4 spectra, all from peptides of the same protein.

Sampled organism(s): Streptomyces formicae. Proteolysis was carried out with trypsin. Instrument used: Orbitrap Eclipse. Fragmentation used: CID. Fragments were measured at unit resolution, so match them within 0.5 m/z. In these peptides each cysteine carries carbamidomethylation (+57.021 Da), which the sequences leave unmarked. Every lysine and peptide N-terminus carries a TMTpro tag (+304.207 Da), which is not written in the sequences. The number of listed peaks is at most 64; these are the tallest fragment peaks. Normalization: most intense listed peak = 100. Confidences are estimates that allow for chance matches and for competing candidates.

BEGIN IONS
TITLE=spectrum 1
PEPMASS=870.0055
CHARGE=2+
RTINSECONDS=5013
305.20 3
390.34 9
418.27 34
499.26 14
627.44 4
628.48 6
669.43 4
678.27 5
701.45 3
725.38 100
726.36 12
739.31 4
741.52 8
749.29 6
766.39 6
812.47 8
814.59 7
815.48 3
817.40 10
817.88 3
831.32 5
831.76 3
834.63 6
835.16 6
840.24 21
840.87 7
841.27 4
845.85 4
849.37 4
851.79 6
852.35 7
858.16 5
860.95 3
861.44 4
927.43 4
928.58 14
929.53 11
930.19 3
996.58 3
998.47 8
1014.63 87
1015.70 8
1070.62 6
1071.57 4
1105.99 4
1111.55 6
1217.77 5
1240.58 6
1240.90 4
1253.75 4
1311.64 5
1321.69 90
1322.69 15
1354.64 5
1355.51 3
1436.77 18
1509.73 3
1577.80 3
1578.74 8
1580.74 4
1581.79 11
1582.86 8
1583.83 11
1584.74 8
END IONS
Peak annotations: 499.26 [y5+], 725.38 [y7+ +PE], 840.24 [y8+ +D], 927.43 [y9+ +S], 998.47 [y10+ +A], 1321.69 [y13+ +PLL], 418.27 [b1+ +L], 628.48 [b3+ +PL], 741.52 [b4+ +L], 812.47 [b5+ +A], 1014.63 [b7+ +SD], 1240.58 [b9+ +PE], 1311.64 [b10+ +A], 996.58 [b7-H2O+], 390.34 [a1+], 860.95 [precursor-H2O++], 726.36 [y7+ M+1], 1015.70 [b7+ M+1], 1322.69 [y13+ M+1]
Possible peptides: {"LPLLASDPEAPGVR": 0.99}

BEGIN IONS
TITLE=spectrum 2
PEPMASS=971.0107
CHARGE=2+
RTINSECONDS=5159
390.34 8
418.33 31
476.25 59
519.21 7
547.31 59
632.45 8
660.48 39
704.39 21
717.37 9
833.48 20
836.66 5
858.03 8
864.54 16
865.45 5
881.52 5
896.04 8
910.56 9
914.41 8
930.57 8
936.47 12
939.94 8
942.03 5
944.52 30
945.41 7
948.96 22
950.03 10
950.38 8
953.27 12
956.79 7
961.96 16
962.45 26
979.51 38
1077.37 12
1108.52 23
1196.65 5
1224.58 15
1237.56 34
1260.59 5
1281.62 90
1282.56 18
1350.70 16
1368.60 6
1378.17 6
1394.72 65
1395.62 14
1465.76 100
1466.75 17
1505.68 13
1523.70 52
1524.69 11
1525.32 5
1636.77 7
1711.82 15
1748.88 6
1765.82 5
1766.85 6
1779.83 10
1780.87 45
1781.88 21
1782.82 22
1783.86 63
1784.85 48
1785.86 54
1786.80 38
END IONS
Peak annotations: 476.25 [y4+], 704.39 [y6+ +LD], 833.48 [y7+ +E], 962.45 [y8+ +E], 1077.37 [y9+ +D], 1224.58 [y10+ +F], 1281.62 [y11+ +G], 1394.72 [y12+ +I], 1523.70 [y13+ +E], 418.33 [b1+ +L], 547.31 [b2+ +E], 660.48 [b3+ +I], 717.37 [b4+ +G], 864.54 [b5+ +F], 979.51 [b6+ +D], 1108.52 [b7+ +E], 1237.56 [b8+ +E], 1350.70 [b9+ +L], 1465.76 [b10+ +D], 1766.85 [b13+ +TTV], 944.52 [y8-H2O+], 1505.68 [y13-H2O+], 1748.88 [b13-H2O+], 390.34 [a1+], 519.21 [a2+], 632.45 [a3+], 961.96 [precursor-H2O++], 865.45 [b5+ M+1], 1282.56 [y11+ M+1], 1395.62 [y12+ M+1], 1466.75 [b10+ M+1], 1524.69 [y13+ M+1]
Possible peptides: {"LEIGFDEELDTTVR": 0.99}

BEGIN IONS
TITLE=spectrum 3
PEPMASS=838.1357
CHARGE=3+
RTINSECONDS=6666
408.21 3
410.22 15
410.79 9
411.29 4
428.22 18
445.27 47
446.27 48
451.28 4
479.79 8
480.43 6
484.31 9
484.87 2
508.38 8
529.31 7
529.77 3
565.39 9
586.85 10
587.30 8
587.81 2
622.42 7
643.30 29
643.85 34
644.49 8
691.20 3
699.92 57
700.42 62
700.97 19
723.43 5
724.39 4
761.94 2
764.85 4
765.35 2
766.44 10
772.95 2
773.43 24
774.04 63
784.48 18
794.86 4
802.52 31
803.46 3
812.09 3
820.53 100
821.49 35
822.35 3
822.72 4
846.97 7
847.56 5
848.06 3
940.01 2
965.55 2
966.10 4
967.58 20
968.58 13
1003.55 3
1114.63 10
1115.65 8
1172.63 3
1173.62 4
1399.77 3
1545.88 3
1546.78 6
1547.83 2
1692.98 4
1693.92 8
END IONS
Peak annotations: 451.28 [y1+ +K], 508.38 [y2+ +G], 565.39 [y3+ +G], 622.42 [y4+ +G], 723.43 [y5+ +T], 820.53 [y6+ +P], 410.79 [y6++], 967.58 [y7+ +F], 484.31 [y7++], 1114.63 [y8+ +F], 479.79 [b7++], 1172.63 [b9+ +VD], 586.85 [b9++], 643.85 [b10++ +L], 699.92 [b11++ +L], 1545.88 [b12+ +F], 773.43 [b12++], 1692.98 [b13+ +F], 846.97 [b13++], 802.52 [y6-H2O+], 965.55 [b16-H2O++], 821.49 [y6+ M+1], 968.58 [y7+ M+1], 1115.65 [y8+ M+1]
Possible peptides: {"EAGPDAIVDLLFFPTGGGK": 0.99}

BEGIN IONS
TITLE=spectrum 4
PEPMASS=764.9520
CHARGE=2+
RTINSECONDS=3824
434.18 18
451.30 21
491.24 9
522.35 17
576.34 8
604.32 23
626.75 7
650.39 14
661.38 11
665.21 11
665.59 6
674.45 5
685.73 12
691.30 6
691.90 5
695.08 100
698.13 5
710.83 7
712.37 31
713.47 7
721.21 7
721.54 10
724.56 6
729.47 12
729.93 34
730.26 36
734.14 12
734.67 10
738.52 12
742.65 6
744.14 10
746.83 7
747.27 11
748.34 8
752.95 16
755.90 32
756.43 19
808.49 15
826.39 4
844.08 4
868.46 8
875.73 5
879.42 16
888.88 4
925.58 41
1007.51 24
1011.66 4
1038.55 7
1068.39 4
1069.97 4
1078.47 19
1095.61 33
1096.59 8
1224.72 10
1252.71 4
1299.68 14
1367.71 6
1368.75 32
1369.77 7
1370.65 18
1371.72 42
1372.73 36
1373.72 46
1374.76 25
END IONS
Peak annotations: 451.30 [y1+ +K], 522.35 [y2+ +A], 650.39 [y3+ +Q], 721.54 [y4+ +A], 868.46 [y5+ +F], 925.58 [y6+ +G], 1038.55 [y7+ +I], 1095.61 [y8+ +G], 434.18 [b1+ +E], 491.24 [b2+ +G], 604.32 [b3+ +I], 661.38 [b4+ +G], 808.49 [b5+ +F], 879.42 [b6+ +A], 1007.51 [b7+ +Q], 1078.47 [b8+ +A], 576.34 [a3+], 755.90 [precursor-H2O++], 1096.59 [y8+ M+1]
Possible peptides: {"EGIGFAQAK": 0.99}

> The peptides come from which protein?
Superfamily II DNA and RNA helicase (KY5_6042, A0A291QGX1).

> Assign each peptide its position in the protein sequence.
LPLLASDPEAPGVR (187-200), EGIGFAQAK (441-449), EAGPDAIVDLLFFPTGGGK (486-504), LEIGFDEELDTTVR (965-978).

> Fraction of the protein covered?
The peptides cover 56 of the 1285 residues, i.e. 4%.